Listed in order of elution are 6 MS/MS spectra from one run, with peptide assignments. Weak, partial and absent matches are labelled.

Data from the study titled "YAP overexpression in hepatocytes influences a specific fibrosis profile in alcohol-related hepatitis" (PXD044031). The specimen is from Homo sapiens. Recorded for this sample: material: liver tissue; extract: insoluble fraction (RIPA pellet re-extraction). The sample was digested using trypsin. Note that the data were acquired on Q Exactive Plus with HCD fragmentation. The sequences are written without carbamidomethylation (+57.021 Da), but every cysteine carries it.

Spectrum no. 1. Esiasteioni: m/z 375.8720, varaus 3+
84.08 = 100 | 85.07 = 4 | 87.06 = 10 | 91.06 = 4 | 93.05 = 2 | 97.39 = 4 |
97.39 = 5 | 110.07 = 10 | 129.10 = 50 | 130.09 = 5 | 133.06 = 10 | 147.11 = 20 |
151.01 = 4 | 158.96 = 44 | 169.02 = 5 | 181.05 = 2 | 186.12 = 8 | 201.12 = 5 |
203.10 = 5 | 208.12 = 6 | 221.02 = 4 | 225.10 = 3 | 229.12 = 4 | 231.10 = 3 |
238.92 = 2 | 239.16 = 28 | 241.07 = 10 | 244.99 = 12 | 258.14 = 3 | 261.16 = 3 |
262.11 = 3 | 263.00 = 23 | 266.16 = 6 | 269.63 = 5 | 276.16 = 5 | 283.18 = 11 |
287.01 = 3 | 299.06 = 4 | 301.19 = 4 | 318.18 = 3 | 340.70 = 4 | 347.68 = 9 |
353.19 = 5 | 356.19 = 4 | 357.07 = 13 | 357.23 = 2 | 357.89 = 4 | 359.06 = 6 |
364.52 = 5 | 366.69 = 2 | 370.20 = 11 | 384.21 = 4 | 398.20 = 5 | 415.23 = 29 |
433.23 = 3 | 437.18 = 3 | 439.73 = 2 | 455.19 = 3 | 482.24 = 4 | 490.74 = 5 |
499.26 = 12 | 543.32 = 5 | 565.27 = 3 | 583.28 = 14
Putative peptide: TESHKPGKNK, 90%
Monoisotopic mass: 1124.5938 Da; Bond coverage: 5 of 9; Protein's organism: Homo sapiens; Observed mass: 1124.594 Da; Order not shown by the fragments: T1-E2, S3-H4, P6-K8
Peak labels:
84.08 = 100 (imm K-NH3) | 85.07 = 4 (n/a) | 87.06 = 10 (imm N) | 91.06 = 4 (n/a) | 93.05 = 2 (n/a) | 97.39 = 4 (n/a) |
97.39 = 5 (n/a) | 110.07 = 10 (imm H) | 129.10 = 50 (y1-H2O) | 130.09 = 5 (y1-NH3) | 133.06 = 10 (n/a) | 147.11 = 20 (y1) |
151.01 = 4 (n/a) | 158.96 = 44 (n/a) | 169.02 = 5 (n/a) | 181.05 = 2 (n/a) | 186.12 = 8 (n/a) | 201.12 = 5 (n/a) |
203.10 = 5 (a2) | 208.12 = 6 (n/a) | 221.02 = 4 (n/a) | 225.10 = 3 (n/a) | 229.12 = 4 (n/a) | 231.10 = 3 (b2) |
238.92 = 2 (n/a) | 239.16 = 28 (n/a) | 241.07 = 10 (n/a) | 244.99 = 12 (n/a) | 258.14 = 3 (n/a) | 261.16 = 3 (y2) |
262.11 = 3 (n/a) | 263.00 = 23 (n/a) | 266.16 = 6 (n/a) | 269.63 = 5 (n/a) | 276.16 = 5 (n/a) | 283.18 = 11 (n/a) |
287.01 = 3 (n/a) | 299.06 = 4 (n/a) | 301.19 = 4 (n/a) | 318.18 = 3 (n/a) | 340.70 = 4 (n/a) | 347.68 = 9 (n/a) |
353.19 = 5 (n/a) | 356.19 = 4 (n/a) | 357.07 = 13 (n/a) | 357.23 = 2 (n/a) | 357.89 = 4 (n/a) | 359.06 = 6 (n/a) |
364.52 = 5 (n/a) | 366.69 = 2 (n/a) | 370.20 = 11 (parent-NH3+++) | 384.21 = 4 (n/a) | 398.20 = 5 (n/a) | 415.23 = 29 (n/a) |
433.23 = 3 (b8++) | 437.18 = 3 (b4-H2O) | 439.73 = 2 (n/a) | 455.19 = 3 (b4) | 482.24 = 4 (n/a) | 490.74 = 5 (n/a) |
499.26 = 12 (n/a) | 543.32 = 5 (y5) | 565.27 = 3 (b5-H2O) | 583.28 = 14 (b5)

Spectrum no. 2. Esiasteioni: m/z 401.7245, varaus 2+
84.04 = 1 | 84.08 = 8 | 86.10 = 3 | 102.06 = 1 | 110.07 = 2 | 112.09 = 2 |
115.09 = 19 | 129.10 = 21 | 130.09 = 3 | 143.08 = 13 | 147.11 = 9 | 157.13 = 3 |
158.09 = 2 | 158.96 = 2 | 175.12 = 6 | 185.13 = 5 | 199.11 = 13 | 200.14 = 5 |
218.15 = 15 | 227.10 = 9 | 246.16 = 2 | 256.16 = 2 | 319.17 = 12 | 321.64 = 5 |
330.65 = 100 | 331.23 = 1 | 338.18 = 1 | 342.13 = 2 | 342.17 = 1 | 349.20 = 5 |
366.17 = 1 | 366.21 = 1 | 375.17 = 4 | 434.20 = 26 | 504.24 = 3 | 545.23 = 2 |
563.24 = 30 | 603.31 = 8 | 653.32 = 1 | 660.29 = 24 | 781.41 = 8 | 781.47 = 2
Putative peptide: AKVEEAR, 80%
Observed mass: 801.434 Da
Peak labels:
84.04 = 1 (imm E-H2O) | 84.08 = 8 (imm K-NH3) | 86.10 = 3 (n/a) | 102.06 = 1 (imm E) | 110.07 = 2 (n/a) | 112.09 = 2 (imm R-NH3) |
115.09 = 19 (n/a) | 129.10 = 21 (n/a) | 130.09 = 3 (n/a) | 143.08 = 13 (n/a) | 147.11 = 9 (n/a) | 157.13 = 3 (n/a) |
158.09 = 2 (y1-NH3) | 158.96 = 2 (n/a) | 175.12 = 6 (y1) | 185.13 = 5 (n/a) | 199.11 = 13 (n/a) | 200.14 = 5 (b2) |
218.15 = 15 (n/a) | 227.10 = 9 (n/a) | 246.16 = 2 (y2) | 256.16 = 2 (n/a) | 319.17 = 12 (n/a) | 321.64 = 5 (n/a) |
330.65 = 100 (n/a) | 331.23 = 1 (n/a) | 338.18 = 1 (n/a) | 342.13 = 2 (n/a) | 342.17 = 1 (n/a) | 349.20 = 5 (n/a) |
366.17 = 1 (n/a) | 366.21 = 1 (y6++) | 375.17 = 4 (n/a) | 434.20 = 26 (n/a) | 504.24 = 3 (y4) | 545.23 = 2 (n/a) |
563.24 = 30 (n/a) | 603.31 = 8 (y5) | 653.32 = 1 (n/a) | 660.29 = 24 (n/a) | 781.41 = 8 (n/a) | 781.47 = 2 (n/a)
Likely interfering peptide: AAPEDSGR/2 at m/z 401.69, with b2 = 143.08, y3 = 319.17, y4 = 434.20, y5 = 563.24, y6 = 660.29

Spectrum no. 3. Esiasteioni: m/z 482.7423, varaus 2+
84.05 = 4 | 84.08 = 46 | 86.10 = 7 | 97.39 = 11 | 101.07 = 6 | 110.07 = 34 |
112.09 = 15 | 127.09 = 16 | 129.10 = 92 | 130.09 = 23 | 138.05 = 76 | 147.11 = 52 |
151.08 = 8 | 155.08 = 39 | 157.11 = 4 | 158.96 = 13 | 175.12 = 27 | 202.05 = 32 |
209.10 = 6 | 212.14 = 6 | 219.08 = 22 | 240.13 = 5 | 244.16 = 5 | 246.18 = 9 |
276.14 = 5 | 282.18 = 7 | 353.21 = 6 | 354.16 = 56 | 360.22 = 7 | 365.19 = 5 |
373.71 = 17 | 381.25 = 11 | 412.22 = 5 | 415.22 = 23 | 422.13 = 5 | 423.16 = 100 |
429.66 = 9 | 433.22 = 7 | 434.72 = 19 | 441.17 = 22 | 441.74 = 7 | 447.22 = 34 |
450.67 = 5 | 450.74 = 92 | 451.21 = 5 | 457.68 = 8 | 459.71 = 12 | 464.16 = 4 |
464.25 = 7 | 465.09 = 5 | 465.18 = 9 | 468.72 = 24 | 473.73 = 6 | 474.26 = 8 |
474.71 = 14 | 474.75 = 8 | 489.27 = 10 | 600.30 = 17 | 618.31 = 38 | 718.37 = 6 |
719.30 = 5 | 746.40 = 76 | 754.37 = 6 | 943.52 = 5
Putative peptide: AM(+15.99)KEENVK, 99%
Monoisotopic mass: 963.4695 Da; Bond coverage: 7 of 7; Protein's organism: Homo sapiens; Observed mass: 963.470 Da; Order not shown by the fragments: none
Peak labels:
84.05 = 4 (imm E-H2O) | 84.08 = 46 (imm K-NH3) | 86.10 = 7 (n/a) | 97.39 = 11 (n/a) | 101.07 = 6 (n/a) | 110.07 = 34 (n/a) |
112.09 = 15 (n/a) | 127.09 = 16 (n/a) | 129.10 = 92 (y1-H2O) | 130.09 = 23 (y1-NH3) | 138.05 = 76 (n/a) | 147.11 = 52 (y1) |
151.08 = 8 (n/a) | 155.08 = 39 (b2-CH4SO) | 157.11 = 4 (n/a) | 158.96 = 13 (n/a) | 175.12 = 27 (n/a) | 202.05 = 32 (n/a) |
209.10 = 6 (n/a) | 212.14 = 6 (n/a) | 219.08 = 22 (b2) | 240.13 = 5 (n/a) | 244.16 = 5 (n/a) | 246.18 = 9 (y2) |
276.14 = 5 (n/a) | 282.18 = 7 (n/a) | 353.21 = 6 (n/a) | 354.16 = 56 (n/a) | 360.22 = 7 (y3) | 365.19 = 5 (y6-NH3++) |
373.71 = 17 (y6++) | 381.25 = 11 (n/a) | 412.22 = 5 (b4-CH4SO) | 415.22 = 23 (y7-CH4SO++) | 422.13 = 5 (n/a) | 423.16 = 100 (n/a) |
429.66 = 9 (n/a) | 433.22 = 7 (n/a) | 434.72 = 19 (n/a) | 441.17 = 22 (n/a) | 441.74 = 7 (n/a) | 447.22 = 34 (y7++) |
450.67 = 5 (n/a) | 450.74 = 92 (parent-CH4SO++) | 451.21 = 5 (n/a) | 457.68 = 8 (n/a) | 459.71 = 12 (n/a) | 464.16 = 4 (n/a) |
464.25 = 7 (n/a) | 465.09 = 5 (n/a) | 465.18 = 9 (n/a) | 468.72 = 24 (n/a) | 473.73 = 6 (parent-H2O++) | 474.26 = 8 (n/a) |
474.71 = 14 (n/a) | 474.75 = 8 (n/a) | 489.27 = 10 (y4) | 600.30 = 17 (y5-H2O) | 618.31 = 38 (y5) | 718.37 = 6 (n/a) |
719.30 = 5 (b6) | 746.40 = 76 (y6) | 754.37 = 6 (b7-CH4SO) | 943.52 = 5 (n/a)

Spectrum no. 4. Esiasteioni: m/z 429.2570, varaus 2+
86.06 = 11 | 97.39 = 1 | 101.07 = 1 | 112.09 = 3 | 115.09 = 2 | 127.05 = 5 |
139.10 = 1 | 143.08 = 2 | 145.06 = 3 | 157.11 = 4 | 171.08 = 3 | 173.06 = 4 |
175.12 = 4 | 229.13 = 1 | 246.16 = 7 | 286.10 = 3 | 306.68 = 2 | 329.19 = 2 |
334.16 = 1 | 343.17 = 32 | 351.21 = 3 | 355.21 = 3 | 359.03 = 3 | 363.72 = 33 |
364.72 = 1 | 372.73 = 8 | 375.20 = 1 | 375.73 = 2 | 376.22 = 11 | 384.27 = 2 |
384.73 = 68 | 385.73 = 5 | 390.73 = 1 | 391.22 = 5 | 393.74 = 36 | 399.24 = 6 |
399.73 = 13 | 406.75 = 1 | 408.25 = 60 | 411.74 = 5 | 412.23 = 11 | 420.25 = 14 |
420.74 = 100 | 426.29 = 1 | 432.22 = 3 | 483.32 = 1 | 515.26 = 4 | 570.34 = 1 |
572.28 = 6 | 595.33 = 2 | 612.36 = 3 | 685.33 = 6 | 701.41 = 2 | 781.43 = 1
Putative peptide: RLRGEAR, 98%
Monoisotopic mass: 856.4991 Da; Bond coverage: 5 of 6; Protein's organism: Homo sapiens; Observed mass: 856.499 Da; Order not shown by the fragments: L2-R3
Peak labels:
86.06 = 11 (n/a) | 97.39 = 1 (n/a) | 101.07 = 1 (n/a) | 112.09 = 3 (imm R-NH3) | 115.09 = 2 (n/a) | 127.05 = 5 (n/a) |
139.10 = 1 (n/a) | 143.08 = 2 (n/a) | 145.06 = 3 (n/a) | 157.11 = 4 (y1-H2O) | 171.08 = 3 (n/a) | 173.06 = 4 (n/a) |
175.12 = 4 (y1) | 229.13 = 1 (y2-NH3) | 246.16 = 7 (y2) | 286.10 = 3 (n/a) | 306.68 = 2 (b5++) | 329.19 = 2 (n/a) |
334.16 = 1 (n/a) | 343.17 = 32 (n/a) | 351.21 = 3 (y6++) | 355.21 = 3 (n/a) | 359.03 = 3 (n/a) | 363.72 = 33 (n/a) |
364.72 = 1 (n/a) | 372.73 = 8 (n/a) | 375.20 = 1 (y3) | 375.73 = 2 (n/a) | 376.22 = 11 (n/a) | 384.27 = 2 (n/a) |
384.73 = 68 (n/a) | 385.73 = 5 (n/a) | 390.73 = 1 (n/a) | 391.22 = 5 (n/a) | 393.74 = 36 (n/a) | 399.24 = 6 (n/a) |
399.73 = 13 (n/a) | 406.75 = 1 (n/a) | 408.25 = 60 (n/a) | 411.74 = 5 (n/a) | 412.23 = 11 (n/a) | 420.25 = 14 (parent-H2O++) |
420.74 = 100 (parent-NH3++) | 426.29 = 1 (b3) | 432.22 = 3 (y4) | 483.32 = 1 (b4) | 515.26 = 4 (n/a) | 570.34 = 1 (n/a) |
572.28 = 6 (n/a) | 595.33 = 2 (b5-NH3) | 612.36 = 3 (b5) | 685.33 = 6 (n/a) | 701.41 = 2 (y6) | 781.43 = 1 (n/a)

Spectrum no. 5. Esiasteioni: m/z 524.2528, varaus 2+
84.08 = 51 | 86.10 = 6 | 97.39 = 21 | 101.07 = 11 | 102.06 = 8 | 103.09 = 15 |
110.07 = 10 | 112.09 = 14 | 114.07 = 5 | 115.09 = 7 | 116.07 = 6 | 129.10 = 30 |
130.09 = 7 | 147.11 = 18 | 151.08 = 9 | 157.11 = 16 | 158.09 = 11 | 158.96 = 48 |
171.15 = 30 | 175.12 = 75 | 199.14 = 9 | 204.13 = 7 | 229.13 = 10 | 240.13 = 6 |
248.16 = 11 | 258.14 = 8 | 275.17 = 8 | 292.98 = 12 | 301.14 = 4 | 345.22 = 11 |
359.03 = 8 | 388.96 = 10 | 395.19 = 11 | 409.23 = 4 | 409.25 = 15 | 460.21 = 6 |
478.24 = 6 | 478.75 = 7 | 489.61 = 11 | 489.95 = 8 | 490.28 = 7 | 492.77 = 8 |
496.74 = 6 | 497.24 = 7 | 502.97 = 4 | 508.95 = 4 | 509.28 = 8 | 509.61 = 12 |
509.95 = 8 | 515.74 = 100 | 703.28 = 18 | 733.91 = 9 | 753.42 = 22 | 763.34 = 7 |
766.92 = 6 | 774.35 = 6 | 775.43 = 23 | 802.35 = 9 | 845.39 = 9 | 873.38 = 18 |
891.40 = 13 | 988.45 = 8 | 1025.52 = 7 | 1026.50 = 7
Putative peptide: RQCEEVAR, 99%
Monoisotopic mass: 1046.4927 Da; Bond coverage: 5 of 7; Protein's organism: Homo sapiens; Observed mass: 1046.491 Da; Order not shown by the fragments: C3-E5
Peak labels:
84.08 = 51 (n/a) | 86.10 = 6 (n/a) | 97.39 = 21 (n/a) | 101.07 = 11 (imm Q) | 102.06 = 8 (imm E) | 103.09 = 15 (n/a) |
110.07 = 10 (n/a) | 112.09 = 14 (imm R-NH3) | 114.07 = 5 (n/a) | 115.09 = 7 (n/a) | 116.07 = 6 (n/a) | 129.10 = 30 (n/a) |
130.09 = 7 (n/a) | 147.11 = 18 (n/a) | 151.08 = 9 (n/a) | 157.11 = 16 (y1-H2O) | 158.09 = 11 (y1-NH3) | 158.96 = 48 (n/a) |
171.15 = 30 (n/a) | 175.12 = 75 (y1) | 199.14 = 9 (n/a) | 204.13 = 7 (n/a) | 229.13 = 10 (y2-NH3) | 240.13 = 6 (n/a) |
248.16 = 11 (n/a) | 258.14 = 8 (n/a) | 275.17 = 8 (n/a) | 292.98 = 12 (n/a) | 301.14 = 4 (n/a) | 345.22 = 11 (y3) |
359.03 = 8 (n/a) | 388.96 = 10 (n/a) | 395.19 = 11 (n/a) | 409.23 = 4 (n/a) | 409.25 = 15 (n/a) | 460.21 = 6 (n/a) |
478.24 = 6 (n/a) | 478.75 = 7 (n/a) | 489.61 = 11 (n/a) | 489.95 = 8 (n/a) | 490.28 = 7 (n/a) | 492.77 = 8 (n/a) |
496.74 = 6 (n/a) | 497.24 = 7 (n/a) | 502.97 = 4 (n/a) | 508.95 = 4 (n/a) | 509.28 = 8 (n/a) | 509.61 = 12 (n/a) |
509.95 = 8 (n/a) | 515.74 = 100 (parent-NH3++) | 703.28 = 18 (b5) | 733.91 = 9 (n/a) | 753.42 = 22 (n/a) | 763.34 = 7 (y6) |
766.92 = 6 (n/a) | 774.35 = 6 (a6) | 775.43 = 23 (n/a) | 802.35 = 9 (b6) | 845.39 = 9 (a7) | 873.38 = 18 (b7) |
891.40 = 13 (y7) | 988.45 = 8 (n/a) | 1025.52 = 7 (n/a) | 1026.50 = 7 (n/a)

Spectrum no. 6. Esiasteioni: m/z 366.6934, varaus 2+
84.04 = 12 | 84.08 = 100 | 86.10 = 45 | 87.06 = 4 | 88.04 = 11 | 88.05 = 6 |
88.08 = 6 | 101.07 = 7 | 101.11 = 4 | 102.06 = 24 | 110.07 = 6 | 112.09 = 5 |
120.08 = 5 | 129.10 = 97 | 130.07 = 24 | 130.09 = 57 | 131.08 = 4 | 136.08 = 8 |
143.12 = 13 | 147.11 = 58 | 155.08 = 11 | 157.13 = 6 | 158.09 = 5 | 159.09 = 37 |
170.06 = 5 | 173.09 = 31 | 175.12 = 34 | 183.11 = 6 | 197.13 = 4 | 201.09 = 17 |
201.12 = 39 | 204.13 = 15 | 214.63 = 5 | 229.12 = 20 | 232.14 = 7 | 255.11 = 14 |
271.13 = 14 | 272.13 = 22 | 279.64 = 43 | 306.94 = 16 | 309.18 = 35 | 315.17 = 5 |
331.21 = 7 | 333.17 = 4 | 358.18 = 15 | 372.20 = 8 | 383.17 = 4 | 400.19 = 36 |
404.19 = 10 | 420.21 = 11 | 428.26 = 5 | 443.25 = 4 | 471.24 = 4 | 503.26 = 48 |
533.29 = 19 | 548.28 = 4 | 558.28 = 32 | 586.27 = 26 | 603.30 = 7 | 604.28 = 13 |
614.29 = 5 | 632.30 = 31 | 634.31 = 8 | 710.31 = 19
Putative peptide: KSMPGGR, 75%
Observed mass: 731.372 Da
Peak labels:
84.04 = 12 (n/a) | 84.08 = 100 (imm K-NH3) | 86.10 = 45 (n/a) | 87.06 = 4 (n/a) | 88.04 = 11 (n/a) | 88.05 = 6 (n/a) |
88.08 = 6 (n/a) | 101.07 = 7 (n/a) | 101.11 = 4 (a1) | 102.06 = 24 (n/a) | 110.07 = 6 (n/a) | 112.09 = 5 (imm R-NH3) |
120.08 = 5 (n/a) | 129.10 = 97 (n/a) | 130.07 = 24 (n/a) | 130.09 = 57 (n/a) | 131.08 = 4 (n/a) | 136.08 = 8 (n/a) |
143.12 = 13 (n/a) | 147.11 = 58 (n/a) | 155.08 = 11 (n/a) | 157.13 = 6 (n/a) | 158.09 = 5 (y1-NH3) | 159.09 = 37 (n/a) |
170.06 = 5 (n/a) | 173.09 = 31 (n/a) | 175.12 = 34 (y1) | 183.11 = 6 (n/a) | 197.13 = 4 (n/a) | 201.09 = 17 (n/a) |
201.12 = 39 (n/a) | 204.13 = 15 (n/a) | 214.63 = 5 (n/a) | 229.12 = 20 (n/a) | 232.14 = 7 (y2) | 255.11 = 14 (n/a) |
271.13 = 14 (b6-NH3++) | 272.13 = 22 (y3-NH3) | 279.64 = 43 (b6++) | 306.94 = 16 (n/a) | 309.18 = 35 (n/a) | 315.17 = 5 (n/a) |
331.21 = 7 (n/a) | 333.17 = 4 (n/a) | 358.18 = 15 (parent-NH3++) | 372.20 = 8 (n/a) | 383.17 = 4 (n/a) | 400.19 = 36 (n/a) |
404.19 = 10 (n/a) | 420.21 = 11 (n/a) | 428.26 = 5 (n/a) | 443.25 = 4 (n/a) | 471.24 = 4 (n/a) | 503.26 = 48 (n/a) |
533.29 = 19 (n/a) | 548.28 = 4 (n/a) | 558.28 = 32 (b6) | 586.27 = 26 (y6-H2O) | 603.30 = 7 (n/a) | 604.28 = 13 (y6) |
614.29 = 5 (n/a) | 632.30 = 31 (n/a) | 634.31 = 8 (n/a) | 710.31 = 19 (n/a)